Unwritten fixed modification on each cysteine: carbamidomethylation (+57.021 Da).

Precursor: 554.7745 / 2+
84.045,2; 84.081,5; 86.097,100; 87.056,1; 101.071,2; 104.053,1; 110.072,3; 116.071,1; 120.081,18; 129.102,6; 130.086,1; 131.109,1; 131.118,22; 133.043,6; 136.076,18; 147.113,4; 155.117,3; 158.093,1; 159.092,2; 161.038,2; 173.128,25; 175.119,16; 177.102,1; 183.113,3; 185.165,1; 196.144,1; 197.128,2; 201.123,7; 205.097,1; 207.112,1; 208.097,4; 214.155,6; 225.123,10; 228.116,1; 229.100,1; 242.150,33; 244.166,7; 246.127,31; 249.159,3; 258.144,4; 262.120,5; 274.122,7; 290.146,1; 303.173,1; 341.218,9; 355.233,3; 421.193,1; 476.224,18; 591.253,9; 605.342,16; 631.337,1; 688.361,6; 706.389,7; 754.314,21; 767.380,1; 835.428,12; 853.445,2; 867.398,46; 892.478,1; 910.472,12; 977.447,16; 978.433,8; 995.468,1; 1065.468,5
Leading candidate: IQLYDWDR
Certainty: 0.99
Formula: C51H73N13O15 | Theoretical neutral mass: 1107.5349 Da | Explained intensity: 55% | Bond coverage: 6 of 7 | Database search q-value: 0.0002 | From protein: C2 domain-containing protein (NEMVEDRAFT_v1g98802, A7RZG6) | Order not fixed by the main ion series: I1-Q2
Fragment annotation: immonium Q-NH3 = 84.05, immonium L/I = 86.10, immonium Q = 101.07, immonium Y = 136.08, y1-NH3 = 158.09, immonium W = 159.09, y1 = 175.12, a2 = 214.16, b2-NH3 = 225.12, b2 = 242.15, y2 = 290.15, b3 = 355.23, y3 = 476.22, y4 = 591.25, y5 = 754.31, y6 = 867.40, y7-H2O = 977.45, y7-NH3 = 978.43

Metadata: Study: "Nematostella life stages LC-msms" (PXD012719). The biological source of the sample is Nematostella vectensis. Cleaved with trypsin. MS used: Q Exactive. Note that fragments of known charge are reported as if singly charged.